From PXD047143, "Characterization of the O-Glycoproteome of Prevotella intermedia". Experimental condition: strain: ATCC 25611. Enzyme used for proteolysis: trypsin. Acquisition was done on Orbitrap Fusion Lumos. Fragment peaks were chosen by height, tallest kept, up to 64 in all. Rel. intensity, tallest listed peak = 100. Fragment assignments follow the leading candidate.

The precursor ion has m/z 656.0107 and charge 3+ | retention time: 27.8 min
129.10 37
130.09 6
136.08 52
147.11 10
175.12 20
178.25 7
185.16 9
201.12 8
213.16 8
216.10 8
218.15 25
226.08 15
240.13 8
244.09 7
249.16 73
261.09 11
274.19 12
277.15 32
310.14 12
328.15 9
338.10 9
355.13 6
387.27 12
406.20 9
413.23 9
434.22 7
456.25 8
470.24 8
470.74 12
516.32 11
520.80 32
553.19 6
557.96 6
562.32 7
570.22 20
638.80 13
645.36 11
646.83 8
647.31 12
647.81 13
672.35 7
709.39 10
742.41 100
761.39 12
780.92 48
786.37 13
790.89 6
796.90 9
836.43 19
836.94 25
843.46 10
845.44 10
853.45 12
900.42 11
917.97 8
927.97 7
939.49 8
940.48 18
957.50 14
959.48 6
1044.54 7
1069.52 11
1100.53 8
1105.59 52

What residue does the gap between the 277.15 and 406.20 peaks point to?
The two peaks differ by 129.05; this matches glutamate (E), residue mass 129.04.

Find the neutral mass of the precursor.
Subtract 1.00728 from the m/z and multiply the result by 3: 1965.010 Da.

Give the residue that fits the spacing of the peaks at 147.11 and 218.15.
gap=71.04; residue=alanine (A); residue mass=71.04

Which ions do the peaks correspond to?
147.11: y(1); 218.15: y(2); 434.22: y(4); 562.32: y(5); 709.39: y(6); 1105.59: y(10); 780.92: y(14)²⁺; 845.44: y(15)²⁺; 277.15: b(2); 406.20: b(3); 129.10: y(1)-H2O; 130.09: y(1)-NH3; 201.12: y(2)-NH3; 836.43: y(15)-H2O²⁺; 940.48: b(8)-H2O; 470.74: b(8)-H2O²⁺; 249.16: a(2); 310.14: int. EPT-H2O; 328.15: int. EPT; 456.25: int. PTEK; 136.08: imm. Y; 836.94: y(15)-H2O²⁺ M+1

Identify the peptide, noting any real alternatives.
#1 YLEPTEKPVAEFKTDAK 99%

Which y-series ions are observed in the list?
y1, y2, y4, y5, y6, y10, y14 and y15.